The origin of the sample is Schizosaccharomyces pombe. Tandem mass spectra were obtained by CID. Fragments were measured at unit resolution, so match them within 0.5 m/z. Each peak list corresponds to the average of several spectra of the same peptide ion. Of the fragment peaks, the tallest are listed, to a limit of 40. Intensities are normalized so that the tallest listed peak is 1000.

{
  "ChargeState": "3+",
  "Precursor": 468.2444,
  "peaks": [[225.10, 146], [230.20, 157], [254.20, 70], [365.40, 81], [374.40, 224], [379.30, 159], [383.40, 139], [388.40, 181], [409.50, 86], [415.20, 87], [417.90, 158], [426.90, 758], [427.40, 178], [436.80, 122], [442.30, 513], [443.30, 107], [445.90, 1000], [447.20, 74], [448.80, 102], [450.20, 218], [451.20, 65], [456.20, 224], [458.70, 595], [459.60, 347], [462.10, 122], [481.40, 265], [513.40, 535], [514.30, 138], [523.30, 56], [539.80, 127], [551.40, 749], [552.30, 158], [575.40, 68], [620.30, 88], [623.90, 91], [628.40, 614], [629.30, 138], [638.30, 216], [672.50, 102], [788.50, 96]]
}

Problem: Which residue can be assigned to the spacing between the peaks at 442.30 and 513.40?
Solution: The spacing comes out at 71.10. That corresponds to alanine (A), residue mass 71.04.

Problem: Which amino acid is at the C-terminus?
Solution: R (arginine).

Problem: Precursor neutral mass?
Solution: 1401.711 Da, where the mass equals 3 times (m/z − 1.00728).

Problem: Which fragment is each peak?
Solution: 442.30 (y4), 513.40 (y5), 628.40 (y6), 383.40 (y7++), 426.90 (y8++), 539.80 (y10++), 575.40 (y11++), 623.90 (y12++), 254.20 (b2), 551.40 (b5), 638.30 (b6), 388.40 (b7++), 445.90 (b8++), 481.40 (b9++), 374.40 (y7-H2O++), 417.90 (y8-H2O++), 379.30 (b7-H2O++), 436.80 (b8-H2O++), 523.30 (a5), 443.30 (y4 iso1), 514.30 (y5 iso1), 552.30 (b5 iso1), 629.30 (y6 iso1)

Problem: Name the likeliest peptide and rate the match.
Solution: RPAPESHDAPIGR
ID confidence: almost certain, 99%

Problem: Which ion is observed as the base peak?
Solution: m/z 445.90 is b8++: the first 8 residues (RPAPESHD), charge 2+.

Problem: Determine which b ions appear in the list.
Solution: b2, b5, b6, b7, b8 and b9.